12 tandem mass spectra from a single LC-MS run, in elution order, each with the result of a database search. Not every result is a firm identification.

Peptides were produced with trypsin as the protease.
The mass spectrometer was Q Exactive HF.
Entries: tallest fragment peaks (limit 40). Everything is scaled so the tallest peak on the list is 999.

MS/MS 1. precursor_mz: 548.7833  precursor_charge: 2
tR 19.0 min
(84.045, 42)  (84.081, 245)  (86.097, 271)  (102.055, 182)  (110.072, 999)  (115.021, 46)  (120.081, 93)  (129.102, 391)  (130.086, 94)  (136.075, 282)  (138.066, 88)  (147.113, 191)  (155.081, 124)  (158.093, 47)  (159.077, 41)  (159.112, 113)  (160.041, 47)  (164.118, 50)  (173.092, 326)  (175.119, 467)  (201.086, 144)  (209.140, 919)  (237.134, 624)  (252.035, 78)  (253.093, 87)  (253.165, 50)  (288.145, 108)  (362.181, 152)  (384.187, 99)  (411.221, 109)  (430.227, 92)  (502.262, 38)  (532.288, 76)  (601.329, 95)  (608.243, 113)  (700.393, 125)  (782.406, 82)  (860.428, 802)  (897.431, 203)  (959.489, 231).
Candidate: HVC[Carbamidomethyl]VVTPER
Match confidence: very strong
Fragment ions: 84.045: E-H2O immonium, 102.055: E immonium, 110.072: H immonium, 158.093: y1-NH3, 175.119: y1, 209.140: a2, 237.134: b2, 384.187: y3-NH3, 502.262: y4, 601.329: y5, 700.393: y6, 860.428: y7, 959.489: y8

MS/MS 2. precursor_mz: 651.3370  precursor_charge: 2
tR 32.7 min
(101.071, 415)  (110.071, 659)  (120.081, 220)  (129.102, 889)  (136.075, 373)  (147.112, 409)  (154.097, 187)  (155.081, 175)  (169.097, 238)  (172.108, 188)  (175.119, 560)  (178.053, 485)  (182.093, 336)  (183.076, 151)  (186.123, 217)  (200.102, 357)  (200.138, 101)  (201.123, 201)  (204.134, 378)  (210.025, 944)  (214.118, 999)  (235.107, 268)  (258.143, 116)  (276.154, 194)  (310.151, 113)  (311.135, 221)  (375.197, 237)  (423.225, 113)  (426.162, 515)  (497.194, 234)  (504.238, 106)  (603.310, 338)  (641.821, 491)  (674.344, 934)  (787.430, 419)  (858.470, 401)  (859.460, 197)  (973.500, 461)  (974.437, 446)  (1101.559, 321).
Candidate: QAQDAIAVEAER at M+1
Match confidence: strong
Fragment ions: 101.071: a1, 172.108: a2, 175.119: y1, 182.093: b2-H2O, 183.076: b2-NH3, 200.102: b2, 310.151: b3-H2O, 311.135: b3-NH3, 375.197: y3, 426.162: b4-NH3, 497.194: b5-NH3, 504.238: y4, 603.310: y5, 641.821: precursor-H2O 2+, 674.344: y6, 787.430: y7, 858.470: y8, 973.500: y9, 1101.559: y10

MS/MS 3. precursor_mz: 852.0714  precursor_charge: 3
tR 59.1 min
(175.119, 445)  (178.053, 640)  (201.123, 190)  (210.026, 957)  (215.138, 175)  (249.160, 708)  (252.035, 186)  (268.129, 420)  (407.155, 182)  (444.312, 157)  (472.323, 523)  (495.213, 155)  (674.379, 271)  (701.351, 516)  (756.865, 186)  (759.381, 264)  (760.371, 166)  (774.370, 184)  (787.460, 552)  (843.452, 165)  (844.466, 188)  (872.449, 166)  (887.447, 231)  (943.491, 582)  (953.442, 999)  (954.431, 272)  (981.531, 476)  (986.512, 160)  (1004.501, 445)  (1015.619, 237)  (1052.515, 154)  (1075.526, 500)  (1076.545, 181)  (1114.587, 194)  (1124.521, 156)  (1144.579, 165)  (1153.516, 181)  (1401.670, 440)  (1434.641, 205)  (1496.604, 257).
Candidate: YIDGAKPYDEPC[Carbamidomethyl]YGHLSDAIIR at M+1
Match confidence: strong
Fragment ions: 175.119: y1, 249.160: a2, 472.323: y4, 674.379: y6, 701.351: y12 2+, 756.865: y13-H2O 2+, 787.460: y7, 953.442: y16 2+, 981.531: y9, 1124.521: b20-H2O 2+, 1401.670: y12

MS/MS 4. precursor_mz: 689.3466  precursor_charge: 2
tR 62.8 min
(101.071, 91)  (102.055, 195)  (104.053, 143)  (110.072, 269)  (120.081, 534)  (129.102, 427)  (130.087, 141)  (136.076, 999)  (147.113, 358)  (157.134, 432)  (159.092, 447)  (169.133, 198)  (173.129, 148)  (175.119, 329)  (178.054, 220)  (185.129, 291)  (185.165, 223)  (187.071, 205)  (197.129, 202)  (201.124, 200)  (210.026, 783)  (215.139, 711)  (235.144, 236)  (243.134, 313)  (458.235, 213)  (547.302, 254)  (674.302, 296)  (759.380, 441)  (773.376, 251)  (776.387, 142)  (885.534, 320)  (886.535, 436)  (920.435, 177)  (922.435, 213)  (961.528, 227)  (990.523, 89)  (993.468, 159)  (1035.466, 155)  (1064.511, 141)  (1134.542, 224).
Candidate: ALQ[Deamidated]AAYPDWSVR
Match confidence: very weak
Competing matches: AIQ[Deamidated]AAYPDWSVR (very weak); ALQAAYPDWSVR at M+1 (very weak)
Fragment ions (best match): 136.076: Y immonium, 157.134: a2, 159.092: W immonium, 175.119: y1, 185.129: b2, 547.302: y4, 759.380: y6, 922.435: y7, 993.468: y8, 1064.511: y9

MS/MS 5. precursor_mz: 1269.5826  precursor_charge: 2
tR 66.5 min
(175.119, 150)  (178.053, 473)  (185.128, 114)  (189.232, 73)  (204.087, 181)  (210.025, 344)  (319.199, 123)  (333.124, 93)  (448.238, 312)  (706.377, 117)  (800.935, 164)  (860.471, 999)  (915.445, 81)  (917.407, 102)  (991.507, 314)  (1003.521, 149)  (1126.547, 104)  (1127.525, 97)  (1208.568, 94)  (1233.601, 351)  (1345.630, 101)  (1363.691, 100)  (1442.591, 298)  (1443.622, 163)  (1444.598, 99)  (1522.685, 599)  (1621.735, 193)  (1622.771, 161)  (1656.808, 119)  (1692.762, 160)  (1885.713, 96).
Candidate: ALVEN[Deamidated]GC[Carbamidomethyl]TAVC[Carbamidomethyl]EGANMPTTLEATK
Match confidence: strong
Fragment ions: 185.128: b2, 319.199: y3, 448.238: y4, 860.471: y8, 917.407: b9, 991.507: y9, 1233.601: y12, 1345.630: y13-NH3, 1522.685: y14, 1621.735: y15, 1692.762: y16

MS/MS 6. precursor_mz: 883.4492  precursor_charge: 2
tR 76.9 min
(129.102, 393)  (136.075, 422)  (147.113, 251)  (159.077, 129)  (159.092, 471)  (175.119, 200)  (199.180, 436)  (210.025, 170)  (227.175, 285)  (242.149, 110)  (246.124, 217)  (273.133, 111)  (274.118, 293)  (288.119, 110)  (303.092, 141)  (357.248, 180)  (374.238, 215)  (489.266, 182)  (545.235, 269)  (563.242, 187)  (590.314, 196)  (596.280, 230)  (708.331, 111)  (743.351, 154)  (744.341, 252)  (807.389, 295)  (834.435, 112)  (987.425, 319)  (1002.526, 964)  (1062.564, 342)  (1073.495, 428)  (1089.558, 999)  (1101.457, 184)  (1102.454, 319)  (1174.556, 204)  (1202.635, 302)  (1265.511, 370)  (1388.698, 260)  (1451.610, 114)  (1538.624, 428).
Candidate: GAFTGEISPAMLTDAGVK at M+1
Match confidence: very strong
Fragment ions: 129.102: y1-H2O, 147.113: y1, 288.119: int. TGE, 374.238: y4, 489.266: y5, 545.235: b6-H2O, 563.242: b6, 590.314: y6, 834.435: y8, 1002.526: y10, 1089.558: y11, 1202.635: y12, 1388.698: y14

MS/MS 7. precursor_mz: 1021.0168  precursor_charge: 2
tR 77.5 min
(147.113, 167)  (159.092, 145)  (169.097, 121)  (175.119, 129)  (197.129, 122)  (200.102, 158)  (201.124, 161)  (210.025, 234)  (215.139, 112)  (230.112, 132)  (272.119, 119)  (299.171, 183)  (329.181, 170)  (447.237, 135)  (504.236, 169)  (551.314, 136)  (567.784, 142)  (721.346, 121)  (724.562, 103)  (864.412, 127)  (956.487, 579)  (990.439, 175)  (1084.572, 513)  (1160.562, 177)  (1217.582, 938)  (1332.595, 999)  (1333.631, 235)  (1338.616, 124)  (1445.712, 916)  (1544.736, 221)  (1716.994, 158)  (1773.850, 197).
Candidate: APVTQVLDGGLC[Propionamide]VNVEEAR
Match confidence: very weak
Fragment ions: 169.097: b2, 175.119: y1, 230.112: int. TQ, 329.181: int. VTQ, 504.236: y4, 990.439: y8, 1160.562: y10, 1217.582: y11, 1332.595: y12, 1445.712: y13, 1544.736: y14, 1773.850: y16

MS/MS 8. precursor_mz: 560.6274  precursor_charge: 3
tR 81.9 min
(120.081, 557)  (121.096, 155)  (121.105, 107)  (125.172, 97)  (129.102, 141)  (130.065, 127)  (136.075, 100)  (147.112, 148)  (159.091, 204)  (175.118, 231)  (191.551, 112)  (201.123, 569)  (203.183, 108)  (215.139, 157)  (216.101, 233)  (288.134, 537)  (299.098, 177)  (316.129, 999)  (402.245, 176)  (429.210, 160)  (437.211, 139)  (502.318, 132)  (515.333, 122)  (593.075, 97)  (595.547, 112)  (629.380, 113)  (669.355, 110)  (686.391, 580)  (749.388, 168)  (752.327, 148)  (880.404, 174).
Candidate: DLAHWEQIGNILNR at M+1
Match confidence: very strong
Fragment ions: 159.091: W immonium, 175.118: y1, 201.123: a2, 402.245: y3, 437.211: b4, 515.333: y4, 629.380: y5, 669.355: y6-NH3, 686.391: y6, 752.327: b6, 880.404: b7

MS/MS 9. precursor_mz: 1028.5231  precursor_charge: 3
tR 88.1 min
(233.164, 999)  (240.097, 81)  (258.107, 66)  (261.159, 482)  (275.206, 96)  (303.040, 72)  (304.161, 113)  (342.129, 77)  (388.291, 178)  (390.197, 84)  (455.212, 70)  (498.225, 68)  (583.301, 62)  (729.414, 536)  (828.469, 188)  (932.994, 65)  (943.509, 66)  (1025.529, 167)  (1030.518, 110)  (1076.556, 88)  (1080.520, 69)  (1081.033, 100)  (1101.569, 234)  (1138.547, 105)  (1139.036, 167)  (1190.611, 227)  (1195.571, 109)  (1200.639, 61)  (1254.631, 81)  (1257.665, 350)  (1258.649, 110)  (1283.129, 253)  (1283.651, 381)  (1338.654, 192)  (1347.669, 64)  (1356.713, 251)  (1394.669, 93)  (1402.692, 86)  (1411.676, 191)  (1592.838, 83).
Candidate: FIEQGEDLTWAAEHVVGVASDVPEDIKK at M+1
Match confidence: very strong
Fragment ions: 233.164: a2, 240.097: int. EQ-H2O, 258.107: int. EQ, 261.159: b2, 275.206: y2, 342.129: int. PED, 388.291: y3, 390.197: b3, 455.212: int. PEDI, 583.301: int. PEDIK, 729.414: y6, 828.469: y7, 943.509: y8, 1025.529: y19 2+, 1030.518: y9, 1101.569: y10, 1200.639: y11, 1254.631: y23 2+, 1257.665: y12, 1283.129: y24 2+, 1338.654: y25-NH3 2+, 1356.713: y13, 1402.692: y26-H2O 2+, 1411.676: y26 2+, 1592.838: y15

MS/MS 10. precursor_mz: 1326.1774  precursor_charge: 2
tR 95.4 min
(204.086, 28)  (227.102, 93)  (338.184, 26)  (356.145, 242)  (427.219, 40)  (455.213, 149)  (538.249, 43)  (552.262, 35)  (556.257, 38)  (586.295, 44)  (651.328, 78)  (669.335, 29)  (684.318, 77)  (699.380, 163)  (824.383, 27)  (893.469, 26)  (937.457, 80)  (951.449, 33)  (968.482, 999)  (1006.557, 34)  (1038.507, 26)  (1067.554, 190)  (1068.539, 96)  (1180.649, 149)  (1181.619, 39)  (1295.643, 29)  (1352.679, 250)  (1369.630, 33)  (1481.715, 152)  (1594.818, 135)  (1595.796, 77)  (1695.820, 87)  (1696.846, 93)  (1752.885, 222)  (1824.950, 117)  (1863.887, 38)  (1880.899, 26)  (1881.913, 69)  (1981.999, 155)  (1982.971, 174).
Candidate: TLPEEVTQGTLEGDIVPGDITFYR at M+1
Match confidence: very strong
Fragment ions: 227.102: int. PE, 338.184: y2, 356.145: int. PEE, 455.213: int. PEEV, 552.262: b5-H2O, 556.257: int. PEEVT, 586.295: y4, 651.328: b6-H2O, 669.335: b6, 684.318: int. PEEVTQ, 699.380: y5, 937.457: b9-H2O, 951.449: y8-NH3, 968.482: y8, 1038.507: b10-H2O, 1067.554: y9, 1180.649: y10, 1295.643: y11, 1352.679: y12, 1481.715: y13, 1594.818: y14, 1752.885: y16, 1863.887: y17-NH3, 1981.999: y18

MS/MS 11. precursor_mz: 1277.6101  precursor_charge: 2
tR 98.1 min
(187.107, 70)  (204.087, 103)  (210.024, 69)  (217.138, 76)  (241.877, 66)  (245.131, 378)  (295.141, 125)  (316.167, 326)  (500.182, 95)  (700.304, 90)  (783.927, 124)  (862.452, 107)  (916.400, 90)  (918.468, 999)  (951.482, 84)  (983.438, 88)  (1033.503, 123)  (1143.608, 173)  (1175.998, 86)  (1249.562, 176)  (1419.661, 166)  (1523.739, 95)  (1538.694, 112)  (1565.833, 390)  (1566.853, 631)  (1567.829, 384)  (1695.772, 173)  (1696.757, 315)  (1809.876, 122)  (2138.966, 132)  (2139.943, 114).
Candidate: EAGMEVQLFEGIESDPSVETVMR at M+1
Match confidence: weak
Fragment ions: 500.182: b5-H2O, 918.468: y8, 1033.503: y9, 1249.562: y11, 1419.661: y13, 1695.772: y15

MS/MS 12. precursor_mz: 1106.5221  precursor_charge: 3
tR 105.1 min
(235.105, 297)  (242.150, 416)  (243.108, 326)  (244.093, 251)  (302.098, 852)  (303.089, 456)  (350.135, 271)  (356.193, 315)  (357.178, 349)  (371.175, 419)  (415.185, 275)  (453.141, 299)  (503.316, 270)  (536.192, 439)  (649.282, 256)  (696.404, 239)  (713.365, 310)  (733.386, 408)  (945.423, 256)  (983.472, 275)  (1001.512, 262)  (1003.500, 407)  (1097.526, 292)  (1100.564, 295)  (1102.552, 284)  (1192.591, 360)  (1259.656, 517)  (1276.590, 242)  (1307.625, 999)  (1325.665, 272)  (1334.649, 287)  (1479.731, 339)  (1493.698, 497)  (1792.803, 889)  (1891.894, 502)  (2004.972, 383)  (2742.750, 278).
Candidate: AYDGEIYEC[Carbamidomethyl]PIIVENEIDMMNALEDLKK at M+2
Match confidence: strong
Fragment ions: 235.105: b2, 350.135: b3, 453.141: int. YEC[Carbamidomethyl], 503.316: y4, 536.192: b5, 649.282: b6, 1192.591: y10, 1307.625: y11, 1792.803: y15, 1891.894: y16, 2004.972: y17